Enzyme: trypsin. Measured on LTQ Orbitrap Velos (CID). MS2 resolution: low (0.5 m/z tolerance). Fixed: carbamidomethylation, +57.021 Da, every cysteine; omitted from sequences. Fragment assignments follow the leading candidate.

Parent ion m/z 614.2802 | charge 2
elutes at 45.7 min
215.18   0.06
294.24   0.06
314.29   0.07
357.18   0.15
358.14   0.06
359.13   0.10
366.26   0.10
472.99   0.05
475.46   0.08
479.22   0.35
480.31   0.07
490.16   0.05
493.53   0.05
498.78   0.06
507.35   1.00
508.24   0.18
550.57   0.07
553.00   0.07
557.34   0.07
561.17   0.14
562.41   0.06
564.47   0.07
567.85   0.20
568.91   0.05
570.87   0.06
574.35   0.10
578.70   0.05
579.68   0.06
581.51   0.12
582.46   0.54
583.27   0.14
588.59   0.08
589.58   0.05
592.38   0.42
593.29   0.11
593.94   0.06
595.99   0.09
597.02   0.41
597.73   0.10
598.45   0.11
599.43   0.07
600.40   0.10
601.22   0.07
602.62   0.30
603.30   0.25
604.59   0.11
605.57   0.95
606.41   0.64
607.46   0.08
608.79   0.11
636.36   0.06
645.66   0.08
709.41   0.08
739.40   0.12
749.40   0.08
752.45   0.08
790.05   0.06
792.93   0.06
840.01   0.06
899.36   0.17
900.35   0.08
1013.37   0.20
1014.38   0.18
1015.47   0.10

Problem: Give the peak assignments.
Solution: y2+ (294.24), y4+ (479.22), y5+ (592.38), y6+ (739.40), y7+ (899.36), y8+ (1013.37), y8++ (507.35), b2+ (215.18), b5+ (636.36), b6+ (749.40), p-H2O++ (605.57), y4+ iso1 (480.31), y5+ iso1 (593.29), y7+ iso1 (900.35)

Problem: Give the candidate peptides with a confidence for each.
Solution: TLNCM[Oxidation]IGQM[Oxidation]K, 0.99